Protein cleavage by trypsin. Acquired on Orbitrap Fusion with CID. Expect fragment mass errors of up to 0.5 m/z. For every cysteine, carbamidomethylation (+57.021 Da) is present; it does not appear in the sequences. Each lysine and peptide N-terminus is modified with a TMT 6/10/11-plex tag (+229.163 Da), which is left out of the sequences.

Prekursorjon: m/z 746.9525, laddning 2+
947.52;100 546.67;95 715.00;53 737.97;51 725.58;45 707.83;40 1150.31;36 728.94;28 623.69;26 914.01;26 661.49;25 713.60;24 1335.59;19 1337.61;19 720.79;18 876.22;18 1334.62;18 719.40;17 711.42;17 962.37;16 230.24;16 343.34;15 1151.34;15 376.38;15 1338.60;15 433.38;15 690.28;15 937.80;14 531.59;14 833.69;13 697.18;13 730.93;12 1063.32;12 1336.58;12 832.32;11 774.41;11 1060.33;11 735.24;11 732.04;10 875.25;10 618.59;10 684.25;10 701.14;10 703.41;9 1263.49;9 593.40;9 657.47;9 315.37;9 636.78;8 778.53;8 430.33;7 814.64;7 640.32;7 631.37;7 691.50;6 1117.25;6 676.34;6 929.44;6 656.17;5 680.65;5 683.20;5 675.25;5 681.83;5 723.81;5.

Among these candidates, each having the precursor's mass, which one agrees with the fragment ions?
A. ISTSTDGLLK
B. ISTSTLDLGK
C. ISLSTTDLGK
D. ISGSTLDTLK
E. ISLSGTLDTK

B - ISTSTLDLGK. Matched b and y ions stand at 12 for A, 18 for B, 12 for C, 7 for D and 6 for E.

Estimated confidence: 0.99
Matched peaks: 947.52 [b7] | 546.67 [y3] | 737.97 [precursor-H2O^2] | 1150.31 [y9] | 661.49 [y4] | 719.40 [b5] | 962.37 [y7] | 343.34 [b1] | 1151.34 [y9+i] | 376.38 [y1] | 433.38 [y2] | 531.59 [b3] | 774.41 [y5] | 618.59 [b4] | 315.37 [a1] | 430.33 [b2] | 814.64 [b6-H2O] | 929.44 [b7-H2O]